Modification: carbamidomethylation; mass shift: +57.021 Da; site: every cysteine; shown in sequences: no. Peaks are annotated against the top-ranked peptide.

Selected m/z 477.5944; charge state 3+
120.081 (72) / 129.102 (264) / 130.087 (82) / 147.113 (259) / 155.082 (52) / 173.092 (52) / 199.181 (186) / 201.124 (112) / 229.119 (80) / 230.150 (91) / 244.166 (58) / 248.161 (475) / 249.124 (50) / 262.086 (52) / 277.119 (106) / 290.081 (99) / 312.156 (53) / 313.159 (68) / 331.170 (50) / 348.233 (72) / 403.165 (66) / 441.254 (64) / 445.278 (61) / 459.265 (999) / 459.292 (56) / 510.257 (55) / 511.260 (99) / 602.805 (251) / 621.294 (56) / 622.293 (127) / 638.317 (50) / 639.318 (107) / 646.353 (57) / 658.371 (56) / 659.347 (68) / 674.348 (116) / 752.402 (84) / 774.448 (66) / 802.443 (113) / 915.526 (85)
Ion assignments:
147.113 → y_1
445.278 → y_4
674.348 → y_6
802.443 → y_7
915.526 → y_8
602.805 → y_10++
659.347 → y_11++
129.102 → y_1-H2O
130.087 → y_1-NH3
199.181 → a_2
403.165 → int(ICE)
Best match: LICEIKNDGQIK
Estimated confidence: confident, 99%
Formula: C61H107N17O20S
Precursor error: +1.0 ppm
Explained intensity: 31%

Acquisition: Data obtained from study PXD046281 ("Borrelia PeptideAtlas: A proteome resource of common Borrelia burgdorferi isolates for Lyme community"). Derived from Borreliella burgdorferi. Recorded for this sample: run type: fraction series; strain: B31-5A4; extract: total proteome, high pH reversed-phase fractionation; fraction: fraction 7.